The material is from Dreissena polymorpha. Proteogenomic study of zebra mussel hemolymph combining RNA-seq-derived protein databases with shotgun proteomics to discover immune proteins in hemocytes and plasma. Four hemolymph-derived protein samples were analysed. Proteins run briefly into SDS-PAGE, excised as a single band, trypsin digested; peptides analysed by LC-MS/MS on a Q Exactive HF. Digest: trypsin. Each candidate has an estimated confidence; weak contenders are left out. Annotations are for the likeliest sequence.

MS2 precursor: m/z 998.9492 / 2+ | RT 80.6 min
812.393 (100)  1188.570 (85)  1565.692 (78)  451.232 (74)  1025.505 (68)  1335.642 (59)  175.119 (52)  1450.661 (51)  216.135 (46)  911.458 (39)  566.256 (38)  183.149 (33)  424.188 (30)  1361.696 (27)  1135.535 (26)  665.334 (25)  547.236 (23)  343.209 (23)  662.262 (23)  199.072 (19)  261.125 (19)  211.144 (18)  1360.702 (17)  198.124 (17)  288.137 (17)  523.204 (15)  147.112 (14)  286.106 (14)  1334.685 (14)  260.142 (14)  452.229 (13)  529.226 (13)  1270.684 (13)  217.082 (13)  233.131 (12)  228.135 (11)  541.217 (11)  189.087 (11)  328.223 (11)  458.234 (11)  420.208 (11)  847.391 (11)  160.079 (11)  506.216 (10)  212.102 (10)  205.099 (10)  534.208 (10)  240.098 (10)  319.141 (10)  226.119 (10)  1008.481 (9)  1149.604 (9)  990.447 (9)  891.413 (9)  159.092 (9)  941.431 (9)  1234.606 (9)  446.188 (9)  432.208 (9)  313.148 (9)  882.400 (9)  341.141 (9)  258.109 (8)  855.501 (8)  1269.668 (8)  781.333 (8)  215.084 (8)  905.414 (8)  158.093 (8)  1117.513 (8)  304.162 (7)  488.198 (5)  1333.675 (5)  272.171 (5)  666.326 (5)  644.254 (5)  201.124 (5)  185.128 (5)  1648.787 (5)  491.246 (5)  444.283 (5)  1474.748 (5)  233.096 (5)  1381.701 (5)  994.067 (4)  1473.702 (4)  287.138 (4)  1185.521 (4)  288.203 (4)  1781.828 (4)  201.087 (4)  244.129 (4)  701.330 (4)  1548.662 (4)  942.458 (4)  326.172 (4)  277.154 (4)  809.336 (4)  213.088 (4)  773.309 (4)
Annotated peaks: y6 = 812.393, y9 = 1188.570, y12 = 1565.692, y3 = 451.232, y8 = 1025.505, y10 = 1335.642, y1 = 175.119, y11 = 1450.661, internal SK = 216.135, y7 = 911.458, y4 = 566.256, y5 = 665.334, b5 = 547.236, b6 = 662.262, b2-H2O = 199.072, internal SK-H2O = 198.124, b3-H2O = 286.106, b5-H2O = 529.226, b2 = 217.082, a2 = 189.087, y13++ = 847.391, y8-NH3 = 1008.481, parent-NH3++ = 990.447, y15++ = 941.431, internal SKDD = 446.188, b4 = 432.208, y14-NH3++ = 882.400, a7 = 781.333, y1-NH3 = 158.093, y2 = 304.162, b6-H2O = 644.254, y2-NH3 = 287.138, internal KD = 244.129, y12-NH3 = 1548.662, b7 = 809.336
Candidate: DTSKDDFYNVFVDFER [near certain, 99%]
Mods: none
Chemical formula: C90H125N21O31
Error: -0.6 ppm
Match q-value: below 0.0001
Species: Dreissena polymorpha
Residues the ladder does not order: none